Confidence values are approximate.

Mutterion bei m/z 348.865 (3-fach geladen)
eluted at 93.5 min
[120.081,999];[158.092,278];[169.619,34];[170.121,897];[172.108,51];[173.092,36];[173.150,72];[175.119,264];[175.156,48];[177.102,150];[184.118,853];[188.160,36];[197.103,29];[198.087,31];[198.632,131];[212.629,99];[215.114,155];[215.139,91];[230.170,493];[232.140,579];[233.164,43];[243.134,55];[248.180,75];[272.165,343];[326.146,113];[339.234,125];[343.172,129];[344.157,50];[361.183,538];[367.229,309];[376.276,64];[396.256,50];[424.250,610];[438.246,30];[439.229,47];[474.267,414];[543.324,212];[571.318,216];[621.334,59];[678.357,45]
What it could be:
  [TMT6plex]-HGFLEGR - 99%
Modifications: a TMT 6/10/11-plex tag on the N-terminus
Elemental formula: C44[13C]4H74N13[15N]O12
Explained intensity: 75%
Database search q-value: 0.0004
Protein match: DNA dC->dU-editing enzyme APOBEC-3G (APOBEC3G, Q9HC16)
Taxon: Homo sapiens
What each peak is: 120.081 [imm(F)], 184.118 [b1(2+)], 424.250 [b2], 232.140 [y2], 361.183 [y3], 230.170 [intact tag], 474.267 [y4], 367.229 [b1], 158.092 [y1-17], 175.119 [y1], 571.318 [b3], 543.324 [a3], 215.114 [y2-17], 343.172 [y3-18], 339.234 [a1], 212.629 [b2(2+)], 215.139 [int. LE-28], 621.334 [y5], 243.134 [int. LE], 344.157 [y3-17], 396.256 [a2], 678.357 [y6]

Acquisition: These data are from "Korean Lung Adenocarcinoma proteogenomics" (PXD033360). The sample was obtained from Homo sapiens. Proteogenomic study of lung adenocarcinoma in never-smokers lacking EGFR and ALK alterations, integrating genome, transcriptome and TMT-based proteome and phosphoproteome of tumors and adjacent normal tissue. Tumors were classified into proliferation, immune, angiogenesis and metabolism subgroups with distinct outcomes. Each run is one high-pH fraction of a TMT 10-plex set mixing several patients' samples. Sample conditions: material: lung tissue; clinical group: never-smoker lung adenocarcinoma without EGFR or ALK alteration; extract: tryptic peptides, high-pH reversed-phase fraction, global proteome; fraction: 18. Digestion enzyme: trypsin. Acquisition details: instrument Q Exactive, fragmentation HCD.